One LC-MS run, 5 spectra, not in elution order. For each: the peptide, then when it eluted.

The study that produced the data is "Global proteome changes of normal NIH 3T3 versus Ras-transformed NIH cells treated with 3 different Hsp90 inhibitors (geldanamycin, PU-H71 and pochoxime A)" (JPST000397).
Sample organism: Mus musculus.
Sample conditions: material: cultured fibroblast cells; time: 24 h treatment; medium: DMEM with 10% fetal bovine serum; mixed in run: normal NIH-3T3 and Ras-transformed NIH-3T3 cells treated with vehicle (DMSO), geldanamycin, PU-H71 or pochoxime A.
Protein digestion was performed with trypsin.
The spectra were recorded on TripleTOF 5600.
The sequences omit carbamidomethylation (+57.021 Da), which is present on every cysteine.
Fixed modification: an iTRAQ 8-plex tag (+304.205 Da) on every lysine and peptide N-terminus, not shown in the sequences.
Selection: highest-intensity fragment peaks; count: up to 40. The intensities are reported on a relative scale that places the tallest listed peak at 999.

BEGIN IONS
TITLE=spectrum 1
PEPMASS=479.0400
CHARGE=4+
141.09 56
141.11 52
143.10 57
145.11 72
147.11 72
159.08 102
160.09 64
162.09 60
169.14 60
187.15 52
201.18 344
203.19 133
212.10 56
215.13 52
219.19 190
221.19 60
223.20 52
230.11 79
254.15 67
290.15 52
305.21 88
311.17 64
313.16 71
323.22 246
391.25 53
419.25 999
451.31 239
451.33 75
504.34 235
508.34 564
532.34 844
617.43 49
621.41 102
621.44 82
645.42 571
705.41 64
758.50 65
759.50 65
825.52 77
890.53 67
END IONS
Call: NILLTGATGFLGK (prob. 90%)
Peaks accounted for: y1 +K at 451.31 | y2 +G at 508.34 | y5 +GFL at 825.52 | b1 +N at 419.25 | b2 +I at 532.34 | b3 +L at 645.42 | b4 +L at 758.50 | a1 at 391.25 | a2 at 504.34 | a3 at 617.43 | int(TG) at 159.08 | int(TGA-H2O) at 212.10 | int(TGA) at 230.11 | cleaved tag at 305.21
RT (min): 44.8

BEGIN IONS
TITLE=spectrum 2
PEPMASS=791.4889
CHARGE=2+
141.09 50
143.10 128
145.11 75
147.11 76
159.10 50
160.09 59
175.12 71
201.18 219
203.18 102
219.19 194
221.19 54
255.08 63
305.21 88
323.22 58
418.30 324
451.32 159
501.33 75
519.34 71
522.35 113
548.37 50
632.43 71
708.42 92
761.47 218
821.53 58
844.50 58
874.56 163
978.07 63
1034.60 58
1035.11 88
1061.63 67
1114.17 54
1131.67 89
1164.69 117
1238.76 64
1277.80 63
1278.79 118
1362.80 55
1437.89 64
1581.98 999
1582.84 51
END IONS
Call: LTLELWAK (prob. 99%)
Peaks accounted for: y1 +K at 451.32 | y2 +A at 522.35 | y3 +W at 708.42 | y4 +L at 821.53 | y7 +TLE at 1164.69 | b1 +L at 418.30 | b2 +T at 519.34 | b3 +L at 632.43 | b4 +E at 761.47 | b5 +L at 874.56 | b7 +WA at 1131.67 | b2-H2O at 501.33 | parent at 1581.98 | cleaved tag at 305.21
RT (min): 42.4

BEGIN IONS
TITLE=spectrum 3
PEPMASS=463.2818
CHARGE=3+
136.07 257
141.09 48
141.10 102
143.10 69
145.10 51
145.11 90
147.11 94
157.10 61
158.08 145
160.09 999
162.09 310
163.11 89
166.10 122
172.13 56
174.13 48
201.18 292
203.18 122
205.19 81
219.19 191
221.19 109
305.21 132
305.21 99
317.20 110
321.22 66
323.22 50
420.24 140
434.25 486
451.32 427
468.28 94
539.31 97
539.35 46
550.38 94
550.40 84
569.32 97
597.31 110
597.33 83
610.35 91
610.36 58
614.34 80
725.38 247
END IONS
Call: YAAVEVK (prob. 95%)
Peaks accounted for: y1 +K at 451.32 | y2 +V at 550.38 | b1 +Y at 468.28 | b2 +A at 539.31 | b3 +A at 610.35 | imm. Y at 136.07 | cleaved tag at 305.21
RT (min): 22.5

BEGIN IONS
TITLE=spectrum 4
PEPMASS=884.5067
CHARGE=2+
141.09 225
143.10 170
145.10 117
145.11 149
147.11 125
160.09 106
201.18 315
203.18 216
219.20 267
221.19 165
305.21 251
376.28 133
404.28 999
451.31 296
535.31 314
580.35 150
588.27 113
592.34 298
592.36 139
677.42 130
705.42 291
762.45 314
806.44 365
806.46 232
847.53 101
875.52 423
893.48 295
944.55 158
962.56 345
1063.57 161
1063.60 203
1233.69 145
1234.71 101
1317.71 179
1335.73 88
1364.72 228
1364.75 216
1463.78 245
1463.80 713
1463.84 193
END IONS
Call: VMGLGLSPEEK (prob. 99%)
Peaks accounted for: y1 +K at 451.31 | y2 +E at 580.35 | y4 +PE at 806.46 | y5 +S at 893.48 | y7 +GL at 1063.60 | y9 +GL at 1233.69 | y10 +M at 1364.75 | b1 +V at 404.28 | b2 +M at 535.31 | b3 +G at 592.34 | b4 +L at 705.42 | b5 +G at 762.45 | b6 +L at 875.52 | b7 +S at 962.56 | b10 +PEE at 1317.71 | b7-H2O at 944.55 | a1 at 376.28 | a4 at 677.42 | a6 at 847.53 | cleaved tag at 305.21
RT (min): 33.2

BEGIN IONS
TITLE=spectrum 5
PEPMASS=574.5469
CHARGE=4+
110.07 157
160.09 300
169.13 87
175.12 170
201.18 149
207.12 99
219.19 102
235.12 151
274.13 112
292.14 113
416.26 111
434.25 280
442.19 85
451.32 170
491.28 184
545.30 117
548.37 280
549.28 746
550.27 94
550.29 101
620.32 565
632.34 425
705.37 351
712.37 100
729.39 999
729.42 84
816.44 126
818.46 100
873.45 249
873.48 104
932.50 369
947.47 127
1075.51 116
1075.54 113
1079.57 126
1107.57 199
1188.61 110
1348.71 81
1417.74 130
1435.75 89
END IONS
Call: EDAPVGPHLQSMPSEQIR (prob. 99%)
Peaks accounted for: y1 +R at 175.12 | y3 +QI at 416.26 | y4 +E at 545.30 | y5 +S at 632.34 | y6 +P at 729.39 | y8 +SM at 947.47 | y9 +Q at 1075.51 | y10 +L at 1188.61 | b1 +E at 434.25 | b2 +D at 549.28 | b3 +A at 620.32 | b5 +PV at 816.44 | b6 +G at 873.45 | b8 +PH at 1107.57 | b10 +LQ at 1348.71 | b11 +S at 1435.75 | y6-NH3 at 712.37 | b11-H2O at 1417.74 | a8 at 1079.57 | int(PH-CO) at 207.12 | int(PH) at 235.12 | int(GPH) at 292.14 | int(PSEQ) at 442.19 | imm. H at 110.07
RT (min): 26.1